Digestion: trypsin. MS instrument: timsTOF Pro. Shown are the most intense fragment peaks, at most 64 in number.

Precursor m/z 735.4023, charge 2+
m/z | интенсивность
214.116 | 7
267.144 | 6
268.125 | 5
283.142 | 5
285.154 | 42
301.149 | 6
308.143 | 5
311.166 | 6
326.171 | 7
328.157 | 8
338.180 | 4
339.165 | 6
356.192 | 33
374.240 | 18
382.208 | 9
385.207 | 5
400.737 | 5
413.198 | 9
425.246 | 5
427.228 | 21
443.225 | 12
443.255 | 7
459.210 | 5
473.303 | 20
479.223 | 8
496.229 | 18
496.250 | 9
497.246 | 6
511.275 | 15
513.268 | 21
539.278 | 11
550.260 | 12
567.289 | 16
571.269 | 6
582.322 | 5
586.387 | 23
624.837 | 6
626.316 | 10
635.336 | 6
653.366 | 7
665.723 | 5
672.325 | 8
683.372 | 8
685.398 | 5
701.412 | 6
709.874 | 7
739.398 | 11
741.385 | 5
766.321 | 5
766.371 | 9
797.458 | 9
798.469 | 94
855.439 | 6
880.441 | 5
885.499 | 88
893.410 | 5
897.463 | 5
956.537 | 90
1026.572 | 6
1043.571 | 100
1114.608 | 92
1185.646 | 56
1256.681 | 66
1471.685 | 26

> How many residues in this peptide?
Peptide length = 15 residues.

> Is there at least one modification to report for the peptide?
No modifications to list.

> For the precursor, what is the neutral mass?
Computed: 1468.790 Da. Method: (m/z − 1.00728) × 2.

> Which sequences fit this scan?
NVAAASASPDLVNIK
Confidence: near certain
Next best: none found

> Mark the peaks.
374.240 is y3, 473.303 is y4, 586.387 is y5, 701.412 is y6, 798.469 is y7, 885.499 is y8, 443.255 is y8^2+, 956.537 is y9, 1043.571 is y10, 1114.608 is y11, 1185.646 is y12, 1256.681 is y13, 214.116 is b2, 285.154 is b3, 356.192 is b4, 427.228 is b5, 672.325 is b8, 267.144 is b3-18, 268.125 is b3-17, 338.180 is b4-18, 339.165 is b4-17, 496.250 is b6-18, 567.289 is b7-18, 301.149 is int(AAAS), 326.171 is int(PDL), 413.198 is int(SPDL), 539.278 is int(PDLVN)

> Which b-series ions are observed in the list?
b2, b3, b4, b5 and b8.

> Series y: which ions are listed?
y3, y4, y5, y6, y7, y8, y9, y10, y11, y12 and y13.

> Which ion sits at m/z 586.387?
m/z 586.387 = y5; the last 5 residues (LVNIK), charge 1+.